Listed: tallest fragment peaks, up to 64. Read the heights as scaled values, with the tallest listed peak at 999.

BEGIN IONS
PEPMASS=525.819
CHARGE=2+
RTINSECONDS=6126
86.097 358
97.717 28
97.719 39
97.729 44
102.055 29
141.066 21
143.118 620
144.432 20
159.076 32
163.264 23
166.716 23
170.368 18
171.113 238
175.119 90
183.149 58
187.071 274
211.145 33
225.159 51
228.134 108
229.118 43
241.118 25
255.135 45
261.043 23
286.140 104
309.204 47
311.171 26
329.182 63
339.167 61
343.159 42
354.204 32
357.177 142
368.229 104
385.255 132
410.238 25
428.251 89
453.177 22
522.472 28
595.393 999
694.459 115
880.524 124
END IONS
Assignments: 175.12 y1 +R, 385.26 y3 +PL, 595.39 y5 +PL, 694.46 y6 +V, 880.52 y8 +GE, 171.11 b2 +GL, 228.13 b3 +G, 357.18 b4 +E, 368.23 y3-17, 339.17 b4-18, 143.12 a2, 329.18 a4, 159.08 int(GE-28), 183.15 int(PL-28), 187.07 int(GE), 211.15 int(PL), 229.12 int(EV), 286.14 int(GEV), 86.10 imm. L/I, 102.06 imm. E
First choice: GLGEVPLPLR (very high)
Mods: none
Monoisotopic mass: 1049.6233 Da
Protein match: Small ribosomal subunit protein uS3 C-terminal domain-containing protein (CHLRE_11g467702v5, A0A2K3D7R0)
Protein's organism: Chlamydomonas reinhardtii
Measured neutral mass: 1049.623 Da
Residues the ladder does not order: G1-L2, P6-L7, P8-L9

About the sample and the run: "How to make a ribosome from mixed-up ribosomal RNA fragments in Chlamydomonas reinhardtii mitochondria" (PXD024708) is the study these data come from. Sample source (organism): Chlamydomonas reinhardtii. Enzymatic digestion was performed using trypsin. The instrument used was Q Exactive.